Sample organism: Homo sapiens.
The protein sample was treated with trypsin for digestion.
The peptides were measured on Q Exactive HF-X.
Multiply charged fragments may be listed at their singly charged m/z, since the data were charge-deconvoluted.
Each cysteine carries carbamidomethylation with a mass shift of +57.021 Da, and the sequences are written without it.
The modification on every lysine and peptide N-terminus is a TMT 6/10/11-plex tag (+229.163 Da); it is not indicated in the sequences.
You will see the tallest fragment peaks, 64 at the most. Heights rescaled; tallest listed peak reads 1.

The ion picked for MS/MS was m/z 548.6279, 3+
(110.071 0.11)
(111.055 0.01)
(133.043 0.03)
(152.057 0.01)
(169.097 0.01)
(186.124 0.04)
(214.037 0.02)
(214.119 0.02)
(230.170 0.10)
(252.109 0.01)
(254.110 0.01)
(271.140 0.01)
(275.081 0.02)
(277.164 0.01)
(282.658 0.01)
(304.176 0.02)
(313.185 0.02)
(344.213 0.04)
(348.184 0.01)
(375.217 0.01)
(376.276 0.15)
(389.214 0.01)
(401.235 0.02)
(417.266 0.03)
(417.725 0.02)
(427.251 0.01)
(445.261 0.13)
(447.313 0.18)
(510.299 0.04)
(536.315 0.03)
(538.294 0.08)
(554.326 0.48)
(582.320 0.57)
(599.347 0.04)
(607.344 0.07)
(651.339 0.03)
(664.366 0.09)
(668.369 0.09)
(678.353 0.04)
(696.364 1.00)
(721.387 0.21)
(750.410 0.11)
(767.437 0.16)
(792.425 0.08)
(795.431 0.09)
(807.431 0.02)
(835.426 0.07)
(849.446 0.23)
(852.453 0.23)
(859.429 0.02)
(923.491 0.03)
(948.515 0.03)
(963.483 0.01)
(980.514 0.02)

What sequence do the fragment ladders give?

Charge 3+ and m/z 548.6279 put the neutral mass of the precursor at 1642.862 Da.

Take water plus a proton (19.018) as the start and read the y series from the C-terminus:
y1 376.276: +357.258 = K(+229.16)
y2 447.313: +71.037 = A
y3 607.344: +160.031 = C(+57.02)
y4 664.366: +57.022 = G
y5 721.387: +57.021 = G
y6 792.425: +71.038 = A
y7 849.446: +57.021 = G
y8 948.515: +99.069 = V
Mass difference, last y ion to MH+: 695.35 = a gap of unknown composition

b series, N-terminal residue first, counted from a proton (1.007):
b1 344.213: +343.206 = N with the terminal +229.16
b2 445.261: +101.048 = T
b3 582.320: +137.059 = H
b4 696.364: +114.044 = N
b5 795.431: +99.067 = V
b6 852.453: +57.022 = G
b7 923.491: +71.038 = A
b8 980.514: +57.023 = G

The peptide comes out as NTHNVGAGGCAK, calculated mass 1642.862 Da.

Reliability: 0.99
Peak labels: imm(H) at 110.071; imm(C(cam)) at 133.043; int. NV-CO at 186.124; int. NV at 214.119; whole tag at 230.170; int. HN at 252.109; int. NVG at 271.140; int. GGC at 275.081; b3-H2O^2+ at 282.658; y3^2+ at 304.176; b1 at 344.213; y1 at 376.276; b5-H2O^2+ at 389.214; a2 at 417.266; b6-H2O^2+ at 417.725; b2-H2O at 427.251; b2 at 445.261; y2 at 447.313; a3 at 554.326; b3 at 582.320; y3 at 607.344; y4 at 664.366; a4 at 668.369; b4-H2O at 678.353; b4 at 696.364; y5 at 721.387; a5 at 767.437; y6 at 792.425; b5 at 795.431; b6-NH3 at 835.426; y7 at 849.446; b6 at 852.453; b7 at 923.491; y8 at 948.515; b8-NH3 at 963.483; b8 at 980.514